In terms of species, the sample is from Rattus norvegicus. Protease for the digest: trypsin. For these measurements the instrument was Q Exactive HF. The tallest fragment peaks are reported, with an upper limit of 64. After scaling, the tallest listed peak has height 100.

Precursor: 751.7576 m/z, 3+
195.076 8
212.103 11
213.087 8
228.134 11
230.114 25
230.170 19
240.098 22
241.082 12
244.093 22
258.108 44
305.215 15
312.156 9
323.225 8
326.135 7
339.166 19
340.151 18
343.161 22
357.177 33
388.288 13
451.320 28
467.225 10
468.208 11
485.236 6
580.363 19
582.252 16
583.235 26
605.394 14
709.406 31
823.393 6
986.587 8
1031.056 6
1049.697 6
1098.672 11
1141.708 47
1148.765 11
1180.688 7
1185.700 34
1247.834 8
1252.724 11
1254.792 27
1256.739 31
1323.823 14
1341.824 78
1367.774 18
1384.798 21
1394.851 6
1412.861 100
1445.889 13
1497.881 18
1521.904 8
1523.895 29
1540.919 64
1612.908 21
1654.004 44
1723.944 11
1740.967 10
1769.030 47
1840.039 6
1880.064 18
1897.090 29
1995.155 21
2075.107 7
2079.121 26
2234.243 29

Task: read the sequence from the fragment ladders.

Precursor neutral mass is 2252.251 Da (m/z 751.7576, charge state 3+).

The y series is read from the C-terminus and starts from water plus a proton (19.018):
y1 451.320: +432.302 = K(+304.21)
y2 580.363: +129.043 = E
y3 709.406: +129.043 = E
y4 1141.708: +432.302 = K(+304.21)
y5 1254.792: +113.084 = L/I
y6 1341.824: +87.032 = S
y7 1412.861: +71.037 = A
y8 1540.919: +128.058 = Q
y9 1654.004: +113.085 = L/I
y10 1769.030: +115.026 = D
y11 1897.090: +128.060 = Q
Interval from the last y ion to the full peptide (MH+): 356.17 = a gap of unknown composition

b ladder, starting at 1.007 for a proton, read from the N-terminus:
b2 258.108: +257.101 = a gap that fits A + W, or C(+57.02) + P, or E + Q (order open)
b3 357.177: +99.069 = V
b4 485.236: +128.059 = Q

Combined: <257.101>VQDLQASLK[+304.2071]EEK[+304.2071]. These steps give only the mass of each gap. Leu and Ile weigh the same, so both are written L.

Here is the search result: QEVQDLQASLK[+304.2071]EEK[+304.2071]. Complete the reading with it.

257.101 Da is QE, whose residues add up to 257.101.
Calculated mass 2252.251 Da; observed 2252.251 Da.

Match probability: 0.99
Ion assignments:
* 228.134 = internal VQ
* 230.114 = a_2
* 240.098 = b_2-H2O
* 241.082 = b_2-NH3
* 244.093 = internal QD
* 258.108 = b_2
* 305.215 = intact tag
* 339.166 = b_3-H2O
* 340.151 = b_3-NH3
* 343.161 = internal VQD
* 357.177 = b_3
* 451.320 = y_1
* 467.225 = b_4-H2O
* 468.208 = b_4-NH3
* 485.236 = b_4
* 580.363 = y_2
* 582.252 = b_5-H2O
* 583.235 = b_5-NH3
* 709.406 = y_3
* 823.393 = b_7-H2O
* 1141.708 = y_4
* 1254.792 = y_5
* 1323.823 = y_6-H2O
* 1341.824 = y_6
* 1394.851 = y_7-H2O
* 1412.861 = y_7
* 1523.895 = y_8-NH3
* 1540.919 = y_8
* 1654.004 = y_9
* 1769.030 = y_10
* 1880.064 = y_11-NH3
* 1897.090 = y_11